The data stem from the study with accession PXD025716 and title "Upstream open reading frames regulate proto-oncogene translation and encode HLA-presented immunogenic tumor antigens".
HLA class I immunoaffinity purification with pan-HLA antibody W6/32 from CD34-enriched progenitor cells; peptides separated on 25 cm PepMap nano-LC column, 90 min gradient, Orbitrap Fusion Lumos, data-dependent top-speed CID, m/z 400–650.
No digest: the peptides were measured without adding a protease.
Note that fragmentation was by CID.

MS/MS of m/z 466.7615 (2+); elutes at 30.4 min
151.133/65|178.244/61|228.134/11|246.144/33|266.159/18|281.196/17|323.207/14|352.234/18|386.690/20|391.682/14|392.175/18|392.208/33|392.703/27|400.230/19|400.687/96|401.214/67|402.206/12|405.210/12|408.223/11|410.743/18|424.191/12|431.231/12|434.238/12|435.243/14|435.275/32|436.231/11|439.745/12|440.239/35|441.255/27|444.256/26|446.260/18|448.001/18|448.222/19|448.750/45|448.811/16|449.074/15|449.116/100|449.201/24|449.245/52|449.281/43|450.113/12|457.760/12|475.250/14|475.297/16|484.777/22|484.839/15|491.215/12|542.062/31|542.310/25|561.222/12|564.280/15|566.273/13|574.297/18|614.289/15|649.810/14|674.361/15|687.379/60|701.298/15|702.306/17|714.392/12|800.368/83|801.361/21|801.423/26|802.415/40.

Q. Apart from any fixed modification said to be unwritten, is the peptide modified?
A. No modifications to list.

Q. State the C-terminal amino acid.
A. It is leucine or isoleucine (L/I).

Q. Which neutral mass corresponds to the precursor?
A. In daltons, 931.508, from (m/z − 1.00728) × 2.

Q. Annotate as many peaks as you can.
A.
y2 +NL: 246.144
y4 +SL: 446.260
b4: 400.230
b6 +SS: 574.297
b7 +L: 687.379
b8 +N: 801.423
b8²⁺: 401.214
y2-H2O: 228.134
b8-H2O²⁺: 392.208
b8-NH3²⁺: 392.703
precursor-H2O²⁺: 457.760

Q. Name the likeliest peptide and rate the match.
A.
1. TRAASSLNL, probability 0.98

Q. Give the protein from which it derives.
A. Mitogen-activated protein kinase kinase kinase kinase 4 (MAP4K4, O95819), residues 796 to 804.

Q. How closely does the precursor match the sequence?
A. Calculation gives m/z 466.7616, hence an error of -0.3 ppm.

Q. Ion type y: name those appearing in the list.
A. y2 and y4.

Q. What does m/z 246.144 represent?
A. m/z 246.144 is labelled y2, which refers to the last 2 residues (NL), charge 1+.